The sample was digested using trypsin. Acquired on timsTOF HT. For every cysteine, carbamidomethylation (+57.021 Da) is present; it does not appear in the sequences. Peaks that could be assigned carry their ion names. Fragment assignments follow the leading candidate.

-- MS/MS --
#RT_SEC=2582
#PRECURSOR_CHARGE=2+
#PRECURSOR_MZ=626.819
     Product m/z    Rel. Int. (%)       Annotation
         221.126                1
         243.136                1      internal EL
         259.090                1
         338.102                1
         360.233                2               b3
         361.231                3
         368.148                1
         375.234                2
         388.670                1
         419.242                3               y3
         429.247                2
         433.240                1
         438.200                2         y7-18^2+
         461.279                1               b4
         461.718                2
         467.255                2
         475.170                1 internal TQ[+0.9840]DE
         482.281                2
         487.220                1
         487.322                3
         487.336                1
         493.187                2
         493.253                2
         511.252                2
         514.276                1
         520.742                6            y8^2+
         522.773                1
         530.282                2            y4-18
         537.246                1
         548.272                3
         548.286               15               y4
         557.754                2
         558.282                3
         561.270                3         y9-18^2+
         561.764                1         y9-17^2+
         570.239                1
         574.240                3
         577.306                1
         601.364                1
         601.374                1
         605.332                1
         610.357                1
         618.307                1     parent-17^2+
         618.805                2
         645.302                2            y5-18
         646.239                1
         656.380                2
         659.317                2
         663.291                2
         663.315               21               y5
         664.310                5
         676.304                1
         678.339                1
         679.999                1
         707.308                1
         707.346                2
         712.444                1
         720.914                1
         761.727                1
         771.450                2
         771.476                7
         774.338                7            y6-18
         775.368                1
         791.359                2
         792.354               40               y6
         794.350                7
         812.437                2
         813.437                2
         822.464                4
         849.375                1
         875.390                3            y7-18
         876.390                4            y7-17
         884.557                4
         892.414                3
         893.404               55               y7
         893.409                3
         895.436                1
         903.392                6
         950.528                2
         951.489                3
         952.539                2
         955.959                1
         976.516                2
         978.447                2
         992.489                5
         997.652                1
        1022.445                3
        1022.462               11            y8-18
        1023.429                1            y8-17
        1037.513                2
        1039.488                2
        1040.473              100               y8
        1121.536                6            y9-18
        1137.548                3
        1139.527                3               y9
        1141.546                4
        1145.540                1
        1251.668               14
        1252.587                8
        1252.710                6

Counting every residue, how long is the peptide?
It contains 10 residues.

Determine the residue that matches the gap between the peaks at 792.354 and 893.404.
The separation is 101.050, consistent with threonine (T) at residue mass 101.048.

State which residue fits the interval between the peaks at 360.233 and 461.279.
The spacing comes out at 101.046. That corresponds to threonine (T), residue mass 101.048.

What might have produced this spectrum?
LVFTQ[+0.9840]DELMR
Estimated confidence: 0.99

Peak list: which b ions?
b3 and b4.

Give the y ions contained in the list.
y3, y4, y5, y6, y7, y8 and y9.